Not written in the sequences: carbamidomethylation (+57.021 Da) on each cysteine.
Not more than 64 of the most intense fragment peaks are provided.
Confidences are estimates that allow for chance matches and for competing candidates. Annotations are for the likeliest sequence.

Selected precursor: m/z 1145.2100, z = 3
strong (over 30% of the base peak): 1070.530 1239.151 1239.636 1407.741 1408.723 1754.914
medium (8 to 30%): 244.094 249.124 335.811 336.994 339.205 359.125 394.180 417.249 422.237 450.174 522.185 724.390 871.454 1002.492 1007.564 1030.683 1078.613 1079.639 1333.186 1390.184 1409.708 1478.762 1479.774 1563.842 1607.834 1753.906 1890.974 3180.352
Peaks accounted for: 417.249: y3 +ELR, 1007.564: y8, 1078.613: y9 +A, 1407.741: y12 +PTM, 1478.762: y13 +A, 1607.834: y14 +Q(+0.98), 1754.914: y15 +F, 1070.530: y18^2 +TFH, 1239.636: y21^2 +PIQ, 1390.184: y24^2 +DGE, 249.124: b2 +FT, 394.180: b3-H2O, 244.094: internal DQ, 339.205: internal PIQ, 359.125: internal DQD, 522.185: internal YDQD, 1479.774: y13 13C
Suggested sequence: FTYDQDGEPIQTFHFQ(+0.98)APTMATYQVVELR (70%) or FTYDQDGEPIQ(+0.98)TFHFQAPTMATYQVVELR (20%) or anything else (10%)
The fragments leave the site open.
Protein: SUN domain-containing protein 2 (SUN2, Q9UH99) | Protein positions: 665-693 | Organism: Homo sapiens | Neutral mass: 3432.608 Da

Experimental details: The origin of the sample is Homo sapiens. Sample details: material: colon mucosa biopsy (sigmoid); clinical group: healthy control; method: nanoLC C18, Q Exactive Plus, positive DDA, label-free. enzyme=trypsin. Which fragmentation method? HCD.